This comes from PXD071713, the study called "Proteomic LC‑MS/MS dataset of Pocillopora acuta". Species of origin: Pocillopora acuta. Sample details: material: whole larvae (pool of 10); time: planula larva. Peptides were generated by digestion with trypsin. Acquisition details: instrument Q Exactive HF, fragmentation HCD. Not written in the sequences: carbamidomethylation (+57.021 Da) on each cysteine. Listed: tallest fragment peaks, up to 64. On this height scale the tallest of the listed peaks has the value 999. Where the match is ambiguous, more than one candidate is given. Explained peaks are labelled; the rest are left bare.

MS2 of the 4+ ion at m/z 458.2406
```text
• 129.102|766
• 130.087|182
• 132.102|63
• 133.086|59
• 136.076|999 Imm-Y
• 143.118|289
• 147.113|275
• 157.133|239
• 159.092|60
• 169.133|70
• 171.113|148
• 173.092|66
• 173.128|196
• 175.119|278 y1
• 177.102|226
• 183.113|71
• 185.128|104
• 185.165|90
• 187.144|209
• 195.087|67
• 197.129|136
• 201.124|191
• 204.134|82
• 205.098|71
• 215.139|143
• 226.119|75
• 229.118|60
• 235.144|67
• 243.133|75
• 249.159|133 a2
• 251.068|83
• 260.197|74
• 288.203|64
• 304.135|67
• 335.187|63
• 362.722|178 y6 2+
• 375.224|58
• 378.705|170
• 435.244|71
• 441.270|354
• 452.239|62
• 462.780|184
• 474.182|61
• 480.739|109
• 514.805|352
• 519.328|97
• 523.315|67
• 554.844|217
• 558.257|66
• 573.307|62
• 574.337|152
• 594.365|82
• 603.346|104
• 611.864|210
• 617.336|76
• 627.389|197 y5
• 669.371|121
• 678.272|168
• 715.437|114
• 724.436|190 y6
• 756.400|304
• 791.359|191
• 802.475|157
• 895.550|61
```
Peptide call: LYSAYHFSHPPLIER
Probability: 60%
Observed mass: 1828.933 Da